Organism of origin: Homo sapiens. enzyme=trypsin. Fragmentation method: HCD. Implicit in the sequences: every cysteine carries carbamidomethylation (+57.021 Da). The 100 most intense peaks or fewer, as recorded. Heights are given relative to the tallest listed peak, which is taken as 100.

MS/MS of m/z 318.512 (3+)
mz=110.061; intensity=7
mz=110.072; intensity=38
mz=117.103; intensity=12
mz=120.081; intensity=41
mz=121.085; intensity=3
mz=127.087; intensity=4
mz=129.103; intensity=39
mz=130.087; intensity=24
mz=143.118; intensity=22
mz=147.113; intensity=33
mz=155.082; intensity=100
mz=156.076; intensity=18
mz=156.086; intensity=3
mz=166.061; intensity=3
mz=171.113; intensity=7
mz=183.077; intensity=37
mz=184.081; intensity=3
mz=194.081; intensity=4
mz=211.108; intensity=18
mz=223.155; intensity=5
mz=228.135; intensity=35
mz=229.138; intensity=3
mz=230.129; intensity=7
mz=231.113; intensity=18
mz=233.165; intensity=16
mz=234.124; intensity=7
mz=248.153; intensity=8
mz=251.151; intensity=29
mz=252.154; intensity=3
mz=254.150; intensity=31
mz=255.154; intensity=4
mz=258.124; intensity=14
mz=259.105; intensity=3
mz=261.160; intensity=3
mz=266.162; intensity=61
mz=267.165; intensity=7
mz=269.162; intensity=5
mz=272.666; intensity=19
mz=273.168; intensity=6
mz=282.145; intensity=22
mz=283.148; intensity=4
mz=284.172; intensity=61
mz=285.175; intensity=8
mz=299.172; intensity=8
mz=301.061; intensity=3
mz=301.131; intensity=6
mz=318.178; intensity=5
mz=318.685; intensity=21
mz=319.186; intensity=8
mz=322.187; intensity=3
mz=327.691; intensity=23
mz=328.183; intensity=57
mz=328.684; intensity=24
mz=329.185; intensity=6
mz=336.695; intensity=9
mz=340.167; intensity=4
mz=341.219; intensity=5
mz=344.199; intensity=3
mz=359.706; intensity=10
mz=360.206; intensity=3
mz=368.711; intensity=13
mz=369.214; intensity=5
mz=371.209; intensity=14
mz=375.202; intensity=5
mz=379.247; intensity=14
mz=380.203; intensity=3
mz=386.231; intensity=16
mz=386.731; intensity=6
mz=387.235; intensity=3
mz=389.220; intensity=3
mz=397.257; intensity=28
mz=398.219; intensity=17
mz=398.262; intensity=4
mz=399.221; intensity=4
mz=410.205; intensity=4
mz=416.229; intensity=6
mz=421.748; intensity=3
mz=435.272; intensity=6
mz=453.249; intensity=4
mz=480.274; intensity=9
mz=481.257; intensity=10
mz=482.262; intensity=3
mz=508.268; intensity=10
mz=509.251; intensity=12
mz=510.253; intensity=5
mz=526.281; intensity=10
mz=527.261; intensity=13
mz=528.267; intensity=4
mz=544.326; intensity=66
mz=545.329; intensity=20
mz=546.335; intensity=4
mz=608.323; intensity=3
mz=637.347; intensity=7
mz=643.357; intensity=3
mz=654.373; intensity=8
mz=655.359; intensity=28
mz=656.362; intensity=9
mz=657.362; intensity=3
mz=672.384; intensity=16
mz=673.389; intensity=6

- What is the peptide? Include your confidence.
  [-17.0265]-QAVQFIHK 99%

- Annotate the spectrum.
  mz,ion
155.082,a2
544.326,y4
266.162,y2-H2O
284.172,y2
328.183,y5-NH3^2
120.081,immonium F
129.103,y1-H2O
110.072,immonium H
183.077,b2
228.135,internal VQ
147.113,y1
254.150,a3
251.151,internal IH
655.359,y5-NH3
397.257,y3
130.087,y1-NH3
328.684,y5-NH3^2 M+1
282.145,b3
143.118,internal AV-CO
545.329,y4 M+1
272.666,y4^2
398.219,internal FIH
386.231,y6^2
672.384,y5
233.165,internal FI-CO
379.247,y3-H2O
526.281,internal QFIH
336.695,y5^2
656.362,y5-NH3 M+1
285.175,y2 M+1
299.172,internal AVQ
171.113,internal AV
267.165,y2-H2O M+1
673.389,y5 M+1
386.731,y6^2 M+1
273.168,y4^2 M+1
329.185,y5-NH3^2 M+2
223.155,internal IH-CO
375.202,internal VQF
410.205,b4
398.262,y3 M+1
546.335,y4 M+2
255.154,a3 M+1
399.221,internal FIH M+1
283.148,b3 M+1
389.220,internal QFI
184.081,b2 M+1
421.748,y7^2
156.086,a2 M+1
229.138,internal VQ M+1
261.160,internal FI
121.085,immonium F M+1
252.154,internal IH M+1
387.235,y6^2 M+2
657.362,y5-NH3 M+2

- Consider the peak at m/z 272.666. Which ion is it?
  Identity of m/z 272.666: y4^2 - the last 4 residues (FIHK), charge 2+.